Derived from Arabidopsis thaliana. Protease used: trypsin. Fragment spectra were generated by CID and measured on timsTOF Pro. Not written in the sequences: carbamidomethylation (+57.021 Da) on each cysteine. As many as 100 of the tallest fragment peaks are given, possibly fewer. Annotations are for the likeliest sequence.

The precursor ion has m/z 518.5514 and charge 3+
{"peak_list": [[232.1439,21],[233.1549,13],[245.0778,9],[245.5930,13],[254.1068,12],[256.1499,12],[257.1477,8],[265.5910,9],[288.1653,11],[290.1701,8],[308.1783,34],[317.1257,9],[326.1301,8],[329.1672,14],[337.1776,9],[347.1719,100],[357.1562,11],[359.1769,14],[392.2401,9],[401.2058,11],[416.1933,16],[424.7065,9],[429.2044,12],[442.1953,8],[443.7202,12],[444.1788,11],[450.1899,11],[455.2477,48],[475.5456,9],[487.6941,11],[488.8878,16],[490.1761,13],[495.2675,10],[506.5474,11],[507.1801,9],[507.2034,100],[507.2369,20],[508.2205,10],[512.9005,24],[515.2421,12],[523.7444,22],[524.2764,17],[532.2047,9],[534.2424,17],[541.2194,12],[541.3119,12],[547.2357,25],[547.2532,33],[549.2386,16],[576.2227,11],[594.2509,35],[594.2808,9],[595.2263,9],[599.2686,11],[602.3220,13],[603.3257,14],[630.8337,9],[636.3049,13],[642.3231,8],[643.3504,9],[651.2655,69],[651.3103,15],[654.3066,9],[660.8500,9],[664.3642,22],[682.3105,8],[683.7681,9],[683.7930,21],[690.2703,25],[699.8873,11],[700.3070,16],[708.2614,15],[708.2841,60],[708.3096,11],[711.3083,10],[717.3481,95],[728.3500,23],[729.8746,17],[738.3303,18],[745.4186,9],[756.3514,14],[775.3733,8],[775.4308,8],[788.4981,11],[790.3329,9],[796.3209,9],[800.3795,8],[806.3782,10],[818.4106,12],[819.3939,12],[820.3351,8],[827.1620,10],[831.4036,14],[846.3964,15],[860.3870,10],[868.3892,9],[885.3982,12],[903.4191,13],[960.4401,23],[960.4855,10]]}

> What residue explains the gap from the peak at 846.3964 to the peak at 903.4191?
Gap 57.0227: glycine (G), residue mass 57.0215.

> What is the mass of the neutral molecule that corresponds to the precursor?
Applying (m/z − 1.00728) × 3 yields 1552.632 Da.

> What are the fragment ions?
232.1439 -> y2 +GR, 347.1719 -> y3 +N[Deamidated], 507.2034 -> y4 +C, 254.1068 -> y4++, 651.2655 -> y6 +GS, 326.1301 -> y6++, 708.2841 -> y7 +G, 308.1783 -> b3 +GIH, 455.2477 -> b4 +F, 602.3220 -> b5 +F, 717.3481 -> b6 +D, 359.1769 -> b6++, 846.3964 -> b7 +E, 903.4191 -> b8 +G, 960.4401 -> b9 +G, 690.2703 -> b13++, 490.1761 -> y4-NH3, 245.5930 -> y4-NH3++, 576.2227 -> y5-H2O, 317.1257 -> y6-H2O++, 541.2194 -> y10-H2O++, 683.7681 -> y12-NH3++, 290.1701 -> b3-H2O, 885.3982 -> b8-H2O, 547.2357 -> int HFFD

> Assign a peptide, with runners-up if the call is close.
GIHFFDEGGSCN[Deamidated]GR
Conf.: confident

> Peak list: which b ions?
b3, b4, b5, b6, b7, b8, b9 and b13.

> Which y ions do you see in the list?
y2, y3, y4, y6 and y7.

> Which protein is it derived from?
Uncharacterized protein T24C20_80 (T24C20_80, Q9STR8), residues 1139 to 1152; the same sequence is also encoded elsewhere (other genes: 6).